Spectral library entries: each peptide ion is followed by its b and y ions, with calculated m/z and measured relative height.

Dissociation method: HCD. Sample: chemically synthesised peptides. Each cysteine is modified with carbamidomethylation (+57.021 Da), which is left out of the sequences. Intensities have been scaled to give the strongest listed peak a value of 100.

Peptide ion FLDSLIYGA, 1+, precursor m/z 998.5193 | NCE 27
261.160	15	b_2+
310.140	10	y_3+
376.187	38	b_3+
423.224	6	y_4+
463.219	39	b_4+
576.303	100	b_5+
689.387	42	b_6+
852.450	13	b_7+
909.472	6	b_8+

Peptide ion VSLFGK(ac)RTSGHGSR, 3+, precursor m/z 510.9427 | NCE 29
175.119	2	y_1+
187.108	9	b_2+
300.192	1	b_3+
319.172	1	y_3+
429.220	2	y_8++
513.253	2	y_5+
514.273	3	y_9++
542.784	42	y_10++
600.285	1	y_6+
606.828	2	b_11++
616.318	75	y_11++
672.860	59	y_12++
716.376	100	y_13++

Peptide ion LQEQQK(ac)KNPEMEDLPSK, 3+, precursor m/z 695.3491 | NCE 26
147.113	5	y_1+
242.150	53	b_2+
331.198	35	y_3+
371.193	11	b_3+
444.282	22	y_4+
499.251	3	b_4+
520.280	31	b_8++
523.247	62	y_9++
559.309	5	y_5+
568.807	3	b_9++
627.310	4	b_5+
633.328	18	b_10++
644.316	14	y_11++
688.351	16	y_6+
729.369	12	y_12++
763.369	3	b_12++
793.398	12	y_13++
797.415	13	b_6+
819.392	46	y_7+
820.883	5	b_13++
857.427	13	y_14++
921.949	100	y_15++
925.510	9	b_7+
948.434	12	y_8+
969.467	3	b_16++
985.978	13	y_16++
1039.553	25	b_8+
1045.487	57	y_9+
1159.530	11	y_10+

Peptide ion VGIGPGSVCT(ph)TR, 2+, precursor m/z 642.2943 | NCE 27
157.097	3	b_2+
175.119	6	y_1+
270.181	5	b_3+
276.167	20	y_2+
327.203	18	b_4+
457.181	3	y_3+
479.197	63	y_8++
481.277	2	b_6+
507.707	100	y_9++
564.249	30	y_10++
592.760	14	y_11++
617.211	14	y_4+
667.377	4	b_8+
716.280	13	y_5+
803.312	13	y_6+
827.408	3	b_9+
860.333	16	y_7+
957.386	60	y_8+
1014.407	42	y_9+
1184.513	3	y_11+

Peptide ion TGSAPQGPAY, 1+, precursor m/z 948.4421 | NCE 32
159.076	2	b_2+
246.108	3	b_3+
253.118	2	y_2+
317.146	5	b_4+
350.171	13	y_3+
407.193	31	y_4+
414.198	2	b_5+
535.251	5	y_5+
542.257	5	b_6+
599.278	6	b_7+
632.304	100	y_6+
703.341	10	y_7+
767.368	5	b_9+

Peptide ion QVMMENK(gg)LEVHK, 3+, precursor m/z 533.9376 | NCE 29
147.113	43	y_1+
228.134	56	b_2+
284.172	49	y_2+
313.187	5	y_5++
359.175	3	b_3+
383.240	33	y_3+
434.256	14	y_6++
491.277	24	y_7++
512.283	56	y_4+
555.799	44	y_8++
621.319	100	y_9++
625.367	64	y_5+
658.820	6	b_10++
686.839	85	y_10++
727.350	8	b_11++
733.301	8	b_6+
736.373	9	y_11++
867.505	10	y_6+
981.548	13	y_7+
1110.590	13	y_8+
1241.631	3	y_9+

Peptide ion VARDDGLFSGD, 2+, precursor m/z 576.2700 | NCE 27
134.045	21	y_1+
171.113	2	b_2+
191.066	45	y_2+
278.098	66	y_3+
327.214	2	b_3+
364.190	3	b_7++
425.167	23	y_4+
437.725	9	b_8++
442.241	1	b_4+
481.241	15	b_9++
509.751	6	b_10++
557.268	7	b_5+
614.289	7	b_6+
727.373	80	b_7+
874.442	100	b_8+
961.474	30	b_9+
981.427	3	y_9+
1018.495	4	b_10+
1052.464	2	y_10+

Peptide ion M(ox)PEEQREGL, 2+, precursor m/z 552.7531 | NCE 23
132.102	18	y_1+
189.123	30	y_2+
245.095	63	b_2+
318.166	11	y_3+
374.138	30	b_3+
430.709	6	y_7++
458.695	28	b_7++
474.267	61	y_4+
479.235	48	y_8++
487.206	37	b_8++
503.181	26	b_4+
602.326	57	y_5+
731.368	76	y_6+
787.340	9	b_6+
860.411	100	y_7+
957.464	71	y_8+